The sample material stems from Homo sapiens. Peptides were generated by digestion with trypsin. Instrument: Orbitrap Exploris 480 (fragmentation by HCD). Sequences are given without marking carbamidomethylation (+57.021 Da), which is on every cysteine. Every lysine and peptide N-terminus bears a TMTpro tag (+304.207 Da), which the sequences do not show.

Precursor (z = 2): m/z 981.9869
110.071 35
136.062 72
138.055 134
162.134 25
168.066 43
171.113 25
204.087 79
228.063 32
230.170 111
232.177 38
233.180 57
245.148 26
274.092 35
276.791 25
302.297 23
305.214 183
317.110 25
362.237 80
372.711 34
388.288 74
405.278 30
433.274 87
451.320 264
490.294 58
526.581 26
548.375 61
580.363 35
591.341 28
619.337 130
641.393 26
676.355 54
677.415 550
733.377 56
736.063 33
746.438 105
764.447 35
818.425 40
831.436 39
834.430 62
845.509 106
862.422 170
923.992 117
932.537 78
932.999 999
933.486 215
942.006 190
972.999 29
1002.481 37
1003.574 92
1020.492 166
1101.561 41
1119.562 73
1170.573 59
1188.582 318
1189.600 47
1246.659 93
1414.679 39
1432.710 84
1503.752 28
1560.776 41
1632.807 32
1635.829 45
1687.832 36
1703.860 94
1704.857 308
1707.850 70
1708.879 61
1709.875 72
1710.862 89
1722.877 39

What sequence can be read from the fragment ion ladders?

Given a precursor m/z of 981.9869 and a charge of 2+, the neutral mass equals 1961.959 Da.

y ions, from the C-terminus, starting at water plus a proton (19.018):
y1 451.320: +432.302 = K(+304.21)
y2 580.363: +129.043 = E
y3 677.415: +97.052 = P
The gap from the last y ion to the whole peptide (MH+) is 1285.55, which corresponds to a gap (residues unknown)

Starting from a proton (1.007), the b series reads from the N-terminus:
b1 362.237: +361.230 = G with the terminal +304.21
b2 433.274: +71.037 = A
b3 490.294: +57.020 = G
b4 619.337: +129.043 = E
b5 676.355: +57.018 = G
b6 733.377: +57.022 = G
b7 862.422: +129.045 = E
b9 1020.492: +158.070 = a gap, perhaps A + S, or G + T
b10 1119.562: +99.070 = V

The complement of y 677.415 lies 167.00 from b 1119.562: S(+79.97)

Result: GAGEGGE{158.070}VS[Phospho]PEK, incomplete where a mass is shown.

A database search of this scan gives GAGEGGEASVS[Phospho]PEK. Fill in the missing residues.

158.070 Da is AS, whose residues add up to 158.069.
The whole peptide comes to 1961.959 Da, against 1961.959 measured.

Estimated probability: 99%
Peak annotations: 305.214 = intact tag, 362.237 = b_1, 405.278 = a_2, 433.274 = b_2, 451.320 = y_1, 490.294 = b_3, 580.363 = y_2, 591.341 = a_4, 619.337 = b_4, 676.355 = b_5, 677.415 = y_3, 733.377 = b_6, 746.438 = y_4-H3PO4, 834.430 = a_7, 845.509 = y_5-H3PO4, 862.422 = b_7, 932.537 = y_6-H3PO4, 932.999 = p-H3PO4++, 1002.481 = b_9-H2O, 1003.574 = y_7-H3PO4, 1020.492 = b_9, 1119.562 = b_10, 1188.582 = b_11-H3PO4, 1246.659 = y_10-H3PO4, 1414.679 = b_13-H3PO4, 1503.752 = y_13-H3PO4